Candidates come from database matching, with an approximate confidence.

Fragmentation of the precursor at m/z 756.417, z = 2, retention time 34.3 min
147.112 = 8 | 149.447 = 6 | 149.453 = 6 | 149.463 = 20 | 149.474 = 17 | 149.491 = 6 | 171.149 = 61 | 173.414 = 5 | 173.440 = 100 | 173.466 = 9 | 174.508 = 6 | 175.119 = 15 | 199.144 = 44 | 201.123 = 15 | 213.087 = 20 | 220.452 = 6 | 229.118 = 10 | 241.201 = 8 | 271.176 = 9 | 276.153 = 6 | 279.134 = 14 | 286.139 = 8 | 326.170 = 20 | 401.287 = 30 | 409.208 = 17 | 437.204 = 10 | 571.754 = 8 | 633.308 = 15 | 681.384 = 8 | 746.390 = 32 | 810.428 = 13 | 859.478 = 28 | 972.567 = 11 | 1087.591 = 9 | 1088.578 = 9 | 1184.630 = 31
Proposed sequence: VVEPDILIEEVEK
Est. probability: 99%
Mods: none; Bond coverage: 9 of 12; Protein: Short-chain-enoyl-CoA hydratase (crt, P45361); Order taken from the database: E9-V11
Labelled peaks:
147.112 = 8 = y1 | 149.447 = 6 = unknown | 149.453 = 6 = unknown | 149.463 = 20 = unknown | 149.474 = 17 = unknown | 149.491 = 6 = unknown | 171.149 = 61 = a2 | 173.414 = 5 = unknown | 173.440 = 100 = unknown | 173.466 = 9 = unknown | 174.508 = 6 = unknown | 175.119 = 15 = unknown | 199.144 = 44 = b2 | 201.123 = 15 = unknown | 213.087 = 20 = unknown | 220.452 = 6 = unknown | 229.118 = 10 = unknown | 241.201 = 8 = unknown | 271.176 = 9 = unknown | 276.153 = 6 = y2 | 279.134 = 14 = unknown | 286.139 = 8 = unknown | 326.170 = 20 = internal-VEP | 401.287 = 30 = unknown | 409.208 = 17 = unknown | 437.204 = 10 = unknown | 571.754 = 8 = unknown | 633.308 = 15 = y5 | 681.384 = 8 = internal-PDILIE | 746.390 = 32 = y6 | 810.428 = 13 = unknown | 859.478 = 28 = y7 | 972.567 = 11 = y8 | 1087.591 = 9 = y9 | 1088.578 = 9 = unknown | 1184.630 = 31 = y10

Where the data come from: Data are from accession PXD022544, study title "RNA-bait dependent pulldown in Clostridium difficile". The analysed material came from Clostridioides difficile 630. Bait RNAs coupled to adaptor-biotin streptavidin Dynabeads M-270; lysate applied, washed, eluted with LDS sample buffer; LC-MS/MS on Orbitrap Fusion. Sample details: strain: 630; material: cell lysate; extract: RNA-bait pull-down eluate (streptavidin beads). Digestion was done with trypsin. How were the spectra acquired? On Orbitrap Fusion, using HCD.